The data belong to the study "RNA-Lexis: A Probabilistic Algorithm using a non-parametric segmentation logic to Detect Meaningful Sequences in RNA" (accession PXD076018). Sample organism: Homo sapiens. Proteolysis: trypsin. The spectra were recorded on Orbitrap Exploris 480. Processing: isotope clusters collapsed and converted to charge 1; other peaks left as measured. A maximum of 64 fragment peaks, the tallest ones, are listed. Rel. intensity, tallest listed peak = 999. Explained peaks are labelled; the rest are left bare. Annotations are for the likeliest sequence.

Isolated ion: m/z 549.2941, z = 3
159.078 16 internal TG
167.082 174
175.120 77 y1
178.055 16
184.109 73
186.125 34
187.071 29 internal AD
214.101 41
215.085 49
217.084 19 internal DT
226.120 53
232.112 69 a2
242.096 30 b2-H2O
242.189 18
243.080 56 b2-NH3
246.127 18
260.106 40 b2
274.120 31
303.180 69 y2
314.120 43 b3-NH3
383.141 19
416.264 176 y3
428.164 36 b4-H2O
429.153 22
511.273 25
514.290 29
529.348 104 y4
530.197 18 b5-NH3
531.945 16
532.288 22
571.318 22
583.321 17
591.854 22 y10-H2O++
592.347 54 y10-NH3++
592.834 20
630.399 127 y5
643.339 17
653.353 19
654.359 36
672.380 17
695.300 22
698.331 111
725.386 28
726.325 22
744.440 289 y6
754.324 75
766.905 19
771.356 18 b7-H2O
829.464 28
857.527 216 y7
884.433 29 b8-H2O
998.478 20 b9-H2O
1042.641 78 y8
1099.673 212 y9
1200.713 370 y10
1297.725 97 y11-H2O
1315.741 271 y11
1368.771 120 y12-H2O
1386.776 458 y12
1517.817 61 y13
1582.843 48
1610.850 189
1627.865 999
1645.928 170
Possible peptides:
1. QMADTGK(cam)LNTLLQR (strong)
Intensity explained: 56% | Bonds covered: 13 of 13 | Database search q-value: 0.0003 | Source protein: Heterogeneous nuclear ribonucleoprotein U (HNRNPU, Q00839) | Protein's organism: Homo sapiens | Neutral mass: 1644.860 Da | Residues the ladder does not order: none